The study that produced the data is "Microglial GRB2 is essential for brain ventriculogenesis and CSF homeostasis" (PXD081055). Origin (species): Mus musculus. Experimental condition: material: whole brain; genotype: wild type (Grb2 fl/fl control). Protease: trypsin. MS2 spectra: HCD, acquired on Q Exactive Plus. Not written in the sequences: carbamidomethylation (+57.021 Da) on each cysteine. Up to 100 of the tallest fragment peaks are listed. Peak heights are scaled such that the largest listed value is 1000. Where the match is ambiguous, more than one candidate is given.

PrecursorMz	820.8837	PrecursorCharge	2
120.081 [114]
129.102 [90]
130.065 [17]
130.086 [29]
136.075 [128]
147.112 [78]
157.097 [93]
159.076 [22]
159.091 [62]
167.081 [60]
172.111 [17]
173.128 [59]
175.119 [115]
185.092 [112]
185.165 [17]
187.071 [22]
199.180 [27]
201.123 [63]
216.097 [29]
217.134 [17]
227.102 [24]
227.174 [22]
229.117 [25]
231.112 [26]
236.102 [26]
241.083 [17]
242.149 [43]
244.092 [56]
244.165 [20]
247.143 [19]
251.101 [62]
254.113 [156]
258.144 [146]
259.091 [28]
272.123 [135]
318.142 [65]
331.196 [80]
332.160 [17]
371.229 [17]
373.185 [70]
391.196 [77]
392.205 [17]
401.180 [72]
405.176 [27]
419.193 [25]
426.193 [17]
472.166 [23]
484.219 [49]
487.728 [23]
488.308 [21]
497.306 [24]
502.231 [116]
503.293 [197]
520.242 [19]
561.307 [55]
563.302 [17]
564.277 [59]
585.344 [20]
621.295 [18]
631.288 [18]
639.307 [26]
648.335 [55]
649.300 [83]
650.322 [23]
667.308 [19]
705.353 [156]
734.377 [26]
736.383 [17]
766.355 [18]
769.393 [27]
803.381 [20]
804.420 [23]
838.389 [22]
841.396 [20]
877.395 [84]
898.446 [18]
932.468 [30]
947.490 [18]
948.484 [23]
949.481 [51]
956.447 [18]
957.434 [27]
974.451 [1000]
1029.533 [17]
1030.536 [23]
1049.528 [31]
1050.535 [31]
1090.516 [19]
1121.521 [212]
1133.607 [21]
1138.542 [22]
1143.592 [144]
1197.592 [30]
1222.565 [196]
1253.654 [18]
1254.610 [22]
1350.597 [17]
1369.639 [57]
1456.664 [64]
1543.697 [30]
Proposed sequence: PSSFTFPGDSDSLQR
Estimated confidence: 0.99
PTMs: none
Molecular formula: C71H105N19O26
Bonds covered: 10 of 14
Organism: Mus musculus
Measured neutral mass: 1639.753 Da
Explained peaks: 120.081: imm. F, 157.097: a2, 167.081: b2-H2O, 173.128: int. SL-CO, 175.119: y1, 185.092: b2, 201.123: int. SL, 242.149: int. LQ, 254.113: b3-H2O, 272.123: b3, 391.196: a4, 401.180: b4-H2O, 419.193: b4, 472.166: int. PGDSD, 487.728: y9(2+), 502.231: b5-H2O, 503.293: y4, 520.242: b5, 649.300: b6-H2O, 667.308: b6, 705.353: y6, 877.395: y8, 956.447: y9-H2O, 974.451: y9, 1121.521: y10, 1222.565: y11, 1369.639: y12, 1456.664: y13, 1543.697: y14